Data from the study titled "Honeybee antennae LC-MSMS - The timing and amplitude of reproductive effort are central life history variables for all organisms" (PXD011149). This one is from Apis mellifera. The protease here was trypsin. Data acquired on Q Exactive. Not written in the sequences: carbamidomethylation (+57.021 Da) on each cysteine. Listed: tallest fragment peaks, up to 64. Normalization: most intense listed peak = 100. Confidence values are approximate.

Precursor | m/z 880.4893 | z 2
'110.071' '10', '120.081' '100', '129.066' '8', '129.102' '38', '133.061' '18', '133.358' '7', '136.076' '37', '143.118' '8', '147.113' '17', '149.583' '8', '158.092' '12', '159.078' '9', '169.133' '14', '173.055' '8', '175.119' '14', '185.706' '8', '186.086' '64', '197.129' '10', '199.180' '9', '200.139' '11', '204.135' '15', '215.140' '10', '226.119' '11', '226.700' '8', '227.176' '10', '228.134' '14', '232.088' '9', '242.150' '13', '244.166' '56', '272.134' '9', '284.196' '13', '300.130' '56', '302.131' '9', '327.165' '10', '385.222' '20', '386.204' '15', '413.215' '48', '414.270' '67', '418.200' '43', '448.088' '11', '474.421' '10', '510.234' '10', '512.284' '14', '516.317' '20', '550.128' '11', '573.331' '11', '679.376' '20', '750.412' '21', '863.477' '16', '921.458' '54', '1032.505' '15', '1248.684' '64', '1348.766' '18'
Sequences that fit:
1. NANLVGQSIIAYLQQK 0.99
Modified residues: none
Formula: C78H130N22O24
Monoisotopic mass: 1758.9628 Da
Precursor mass error: +0.7 ppm
Intensity explained: 40%
Bonds covered: 8 of 15
From protein: Coatomer subunit alpha (550806, A0A7M7R704)
Position in protein: 618-633
Organism: Apis mellifera
Observed mass: 1758.964 Da
Stretches of unproven order: N1-A2, G6-I10, L13-Q15
Fragment ions: 147.113 y1 | 516.317 y4 | 679.376 y5 | 750.412 y6 | 1248.684 y11 | 186.086 b2 | 300.130 b3 | 413.215 b4 | 512.284 b5 | 129.102 y1-H2O | 385.222 y3-H2O | 386.204 y3-NH3 | 158.092 a2 | 272.134 a3 | 136.076 imm Y